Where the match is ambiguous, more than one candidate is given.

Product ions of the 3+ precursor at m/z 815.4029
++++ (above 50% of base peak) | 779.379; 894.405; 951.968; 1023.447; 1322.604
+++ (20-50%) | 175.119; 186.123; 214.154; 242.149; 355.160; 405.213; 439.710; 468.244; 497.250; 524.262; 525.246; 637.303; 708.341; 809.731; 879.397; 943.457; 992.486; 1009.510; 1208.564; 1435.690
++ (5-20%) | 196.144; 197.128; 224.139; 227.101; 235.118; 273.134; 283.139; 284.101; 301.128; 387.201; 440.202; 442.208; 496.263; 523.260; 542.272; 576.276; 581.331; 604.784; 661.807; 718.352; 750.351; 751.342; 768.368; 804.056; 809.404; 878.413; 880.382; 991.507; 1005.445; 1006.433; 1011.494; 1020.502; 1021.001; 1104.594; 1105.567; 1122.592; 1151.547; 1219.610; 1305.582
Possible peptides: {"QLYHPEQIINGKEDAANNYAR": 0.99}
PTMs: none; Molecular formula: C106H162N32O35; Monoisotopic mass: 2443.1880 Da; Error: -0.5 ppm; Matched intensity: 89%; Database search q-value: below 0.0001; Protein: Tubulin alpha chain (Q5G916); Protein positions: 85-105; Species: Phaeodactylum tricornutum; Residues the ladder does not order: Q1-L2, P5-E6, Q7-I8, N18-A20
Fragment matches: 1023.45 (y9), 894.41 (y8), 779.38 (y7), 951.97 (y17++), 1322.60 (y12), 355.16 (internal PEQ), 1208.56 (y11), 214.15 (a2), 809.73 (precursor-NH3+++), 525.25 (b4-NH3), 708.34 (y6), 992.49 (b8-NH3), 468.24 (internal PEQI), 879.40 (b7-NH3), 242.15 (b2), 637.30 (y5), 175.12 (y1), 943.46 (y17-NH3++), 186.12 (internal GK), 524.26 (b4-H2O), 1009.51 (b8), 1435.69 (y13), 405.21 (b3), 439.71 (b7-H2O++), 224.14 (b2-H2O), 301.13 (internal YH), 273.13 (internal YH-CO), 542.27 (b4), 1305.58 (y12-NH3), 1105.57 (b9-NH3), 991.51 (b8-H2O), 1011.49 (y18-H2O++), 768.37 (b6), 751.34 (b6-NH3), 387.20 (b3-H2O), 1151.55 (y10), 235.12 (internal HP), 878.41 (b7-H2O), 1021.00 (y18++ M+1), 661.81 (y12++), 1005.45 (y9-H2O), 750.35 (b6-H2O), 227.10 (internal PE), 1219.61 (b10-NH3), 523.26 (y4), 1122.59 (b9), 576.28 (y10++), 440.20 (b7-NH3++), 581.33 (internal PEQII), 604.78 (y11++), 809.40 (precursor-H2O+++), 718.35 (y13++), 1104.59 (b9-H2O), 1020.50 (y18++)

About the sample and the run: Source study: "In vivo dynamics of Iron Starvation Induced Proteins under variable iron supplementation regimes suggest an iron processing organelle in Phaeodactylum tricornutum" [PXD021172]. The sample material stems from Phaeodactylum tricornutum. Protein cleavage by trypsin. Instrument | Q Exactive Plus.